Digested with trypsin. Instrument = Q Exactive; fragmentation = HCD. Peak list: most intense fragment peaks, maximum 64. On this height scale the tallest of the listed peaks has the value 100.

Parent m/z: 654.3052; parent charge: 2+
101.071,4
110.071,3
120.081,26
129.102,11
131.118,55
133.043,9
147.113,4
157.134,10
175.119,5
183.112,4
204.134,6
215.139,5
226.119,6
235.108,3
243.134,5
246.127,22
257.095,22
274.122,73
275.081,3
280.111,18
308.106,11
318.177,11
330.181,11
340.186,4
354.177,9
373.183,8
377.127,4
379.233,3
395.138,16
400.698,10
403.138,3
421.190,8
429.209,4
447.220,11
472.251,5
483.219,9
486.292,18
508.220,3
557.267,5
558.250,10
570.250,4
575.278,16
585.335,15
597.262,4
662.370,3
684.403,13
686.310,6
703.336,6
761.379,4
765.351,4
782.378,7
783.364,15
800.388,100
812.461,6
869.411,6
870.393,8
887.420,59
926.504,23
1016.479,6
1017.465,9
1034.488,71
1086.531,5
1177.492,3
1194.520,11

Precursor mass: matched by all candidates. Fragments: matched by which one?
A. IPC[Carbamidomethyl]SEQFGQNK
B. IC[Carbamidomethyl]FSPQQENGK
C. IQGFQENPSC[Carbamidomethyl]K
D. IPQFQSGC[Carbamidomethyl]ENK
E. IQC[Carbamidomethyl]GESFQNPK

Answer: B (IC[Carbamidomethyl]FSPQQENGK).

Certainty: firm
Annotation:
  147.113 y1
  204.134 y2
  318.177 y3
  447.220 y4
  575.278 y5
  703.336 y6
  800.388 y7
  400.698 y7++
  887.420 y8
  1034.488 y9
  1194.520 y10
  274.122 b2
  421.190 b3
  508.220 b4
  129.102 y1-H2O
  429.209 y4-H2O
  557.267 y5-H2O
  558.250 y5-NH3
  686.310 y6-NH3
  782.378 y7-H2O
  783.364 y7-NH3
  869.411 y8-H2O
  870.393 y8-NH3
  1016.479 y9-H2O
  1017.465 y9-NH3
  1177.492 y10-NH3
  246.127 a2
  226.119 internal PQ
  235.108 internal FS
  280.111 internal C[Carbamidomethyl]F-CO
  308.106 internal C[Carbamidomethyl]F
  354.177 internal PQQ
  377.127 internal C[Carbamidomethyl]FS-H2O
  395.138 internal C[Carbamidomethyl]FS
  483.219 internal PQQE
  597.262 internal PQQEN
  101.071 imm. Q
  120.081 imm. F
  133.043 imm. C(cam)